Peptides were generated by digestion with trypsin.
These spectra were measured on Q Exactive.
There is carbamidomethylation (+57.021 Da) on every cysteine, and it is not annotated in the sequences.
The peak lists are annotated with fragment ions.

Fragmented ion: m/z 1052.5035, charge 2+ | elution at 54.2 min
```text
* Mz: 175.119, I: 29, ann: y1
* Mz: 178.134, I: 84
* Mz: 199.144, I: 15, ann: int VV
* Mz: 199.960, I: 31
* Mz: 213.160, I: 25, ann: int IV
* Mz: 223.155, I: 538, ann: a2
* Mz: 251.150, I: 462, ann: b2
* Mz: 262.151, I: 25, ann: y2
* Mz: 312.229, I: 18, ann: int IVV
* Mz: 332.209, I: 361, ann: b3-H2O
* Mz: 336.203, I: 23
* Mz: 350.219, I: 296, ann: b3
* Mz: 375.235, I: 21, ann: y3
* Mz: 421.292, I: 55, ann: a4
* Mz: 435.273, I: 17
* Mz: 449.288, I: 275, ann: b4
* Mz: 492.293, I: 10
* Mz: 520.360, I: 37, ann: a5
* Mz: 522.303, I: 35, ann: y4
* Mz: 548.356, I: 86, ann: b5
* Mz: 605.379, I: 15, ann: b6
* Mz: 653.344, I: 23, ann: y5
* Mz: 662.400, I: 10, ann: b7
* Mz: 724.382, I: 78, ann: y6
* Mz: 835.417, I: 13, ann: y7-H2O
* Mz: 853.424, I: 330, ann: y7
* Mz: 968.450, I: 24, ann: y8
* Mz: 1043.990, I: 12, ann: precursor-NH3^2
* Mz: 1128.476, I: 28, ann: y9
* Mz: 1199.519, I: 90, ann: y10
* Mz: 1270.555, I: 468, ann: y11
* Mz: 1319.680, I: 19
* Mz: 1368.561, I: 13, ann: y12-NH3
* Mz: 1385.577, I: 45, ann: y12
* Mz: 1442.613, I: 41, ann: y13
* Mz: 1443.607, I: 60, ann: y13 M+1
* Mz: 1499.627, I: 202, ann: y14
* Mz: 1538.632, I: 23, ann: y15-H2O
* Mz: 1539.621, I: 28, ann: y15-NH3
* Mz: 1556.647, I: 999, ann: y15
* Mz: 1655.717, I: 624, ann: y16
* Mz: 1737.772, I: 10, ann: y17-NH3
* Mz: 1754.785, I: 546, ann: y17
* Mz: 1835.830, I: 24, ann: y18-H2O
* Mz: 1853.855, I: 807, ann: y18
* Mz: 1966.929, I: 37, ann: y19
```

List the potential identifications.
HIVVVGGGDAACDEAMFLSR (prob. 99%)